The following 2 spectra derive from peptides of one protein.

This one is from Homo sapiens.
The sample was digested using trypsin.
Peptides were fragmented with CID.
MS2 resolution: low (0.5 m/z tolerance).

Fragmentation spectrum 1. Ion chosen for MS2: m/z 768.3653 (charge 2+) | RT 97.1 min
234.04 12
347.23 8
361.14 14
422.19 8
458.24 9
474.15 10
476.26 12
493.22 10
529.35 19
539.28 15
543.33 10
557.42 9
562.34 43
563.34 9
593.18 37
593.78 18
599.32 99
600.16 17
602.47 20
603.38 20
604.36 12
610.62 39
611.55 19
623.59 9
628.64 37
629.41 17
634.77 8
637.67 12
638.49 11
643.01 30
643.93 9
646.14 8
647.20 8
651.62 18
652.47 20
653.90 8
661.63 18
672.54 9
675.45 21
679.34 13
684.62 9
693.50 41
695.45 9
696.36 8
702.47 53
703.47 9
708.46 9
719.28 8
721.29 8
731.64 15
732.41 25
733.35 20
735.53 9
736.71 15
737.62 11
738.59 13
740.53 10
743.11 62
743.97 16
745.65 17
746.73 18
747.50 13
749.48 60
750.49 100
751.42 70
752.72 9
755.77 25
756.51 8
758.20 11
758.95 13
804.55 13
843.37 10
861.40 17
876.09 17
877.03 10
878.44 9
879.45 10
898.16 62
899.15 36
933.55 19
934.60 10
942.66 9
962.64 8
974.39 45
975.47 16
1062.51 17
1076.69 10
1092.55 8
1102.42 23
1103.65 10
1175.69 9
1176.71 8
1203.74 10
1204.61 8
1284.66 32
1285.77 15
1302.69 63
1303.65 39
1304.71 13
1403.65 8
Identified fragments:
234.04 y2 +TN
562.34 y5 +KTV
675.45 y6 +L
804.55 y7 +E
933.55 y8 +E
1062.51 y9 +E
1175.69 y10 +L
1304.71 y11 +E
361.14 b3 +C(cam)AE
474.15 b4 +L
732.41 b6 +EE
861.40 b7 +E
974.39 b8 +L
1302.69 b11 +KTV
1403.65 b12 +T
702.47 b12^2+
843.37 b7-18
1284.66 b11-18
563.34 y5 iso1
934.60 y8 iso1
975.47 b8 iso1
1285.77 b11-18 iso1
1303.65 b11 iso1
Shortlist:
1. C(cam)AELEEELKTVTN | 99%

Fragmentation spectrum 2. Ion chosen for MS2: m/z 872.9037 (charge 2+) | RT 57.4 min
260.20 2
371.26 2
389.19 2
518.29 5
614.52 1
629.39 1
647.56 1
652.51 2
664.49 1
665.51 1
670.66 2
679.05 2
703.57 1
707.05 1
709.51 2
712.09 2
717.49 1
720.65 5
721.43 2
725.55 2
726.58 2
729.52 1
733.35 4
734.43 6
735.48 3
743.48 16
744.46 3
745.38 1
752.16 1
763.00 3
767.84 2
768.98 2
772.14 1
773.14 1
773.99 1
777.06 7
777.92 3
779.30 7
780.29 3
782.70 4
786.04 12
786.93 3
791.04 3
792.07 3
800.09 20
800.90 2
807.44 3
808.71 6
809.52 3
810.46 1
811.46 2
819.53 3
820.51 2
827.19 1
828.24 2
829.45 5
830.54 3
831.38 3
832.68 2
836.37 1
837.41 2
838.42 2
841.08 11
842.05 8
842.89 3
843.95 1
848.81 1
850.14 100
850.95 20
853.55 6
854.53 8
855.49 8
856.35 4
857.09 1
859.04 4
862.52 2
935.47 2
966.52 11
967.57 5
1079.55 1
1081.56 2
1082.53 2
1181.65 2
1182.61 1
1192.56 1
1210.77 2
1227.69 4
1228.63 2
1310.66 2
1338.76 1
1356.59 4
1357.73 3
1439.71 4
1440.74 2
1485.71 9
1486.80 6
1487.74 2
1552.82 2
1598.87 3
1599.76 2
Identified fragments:
260.20 y2 +IK
966.52 y7
779.30 b6
1227.69 b9 +RYE
1356.59 b10 +E
1485.71 b11 +E
743.48 b11^2+
1598.87 b12 +I
800.09 b12^2+
371.26 y3-18
780.29 b6 iso1
967.57 y7 iso1
1228.63 b9 iso1
1357.73 b10 iso1
1486.80 b11 iso1
1599.76 b12 iso1
Shortlist:
1. (fo)-YSQKEDRYEEEIK | 85%
2. another sequence or form | 15%

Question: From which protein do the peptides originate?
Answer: Tropomyosin alpha-1 chain (TPM1, P09493).

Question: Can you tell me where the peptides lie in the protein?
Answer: CAELEEELKTVTN (190-202), YSQKEDRYEEEIK (214-226).

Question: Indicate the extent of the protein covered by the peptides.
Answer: They account for 26 of the protein's 284 residues (9%).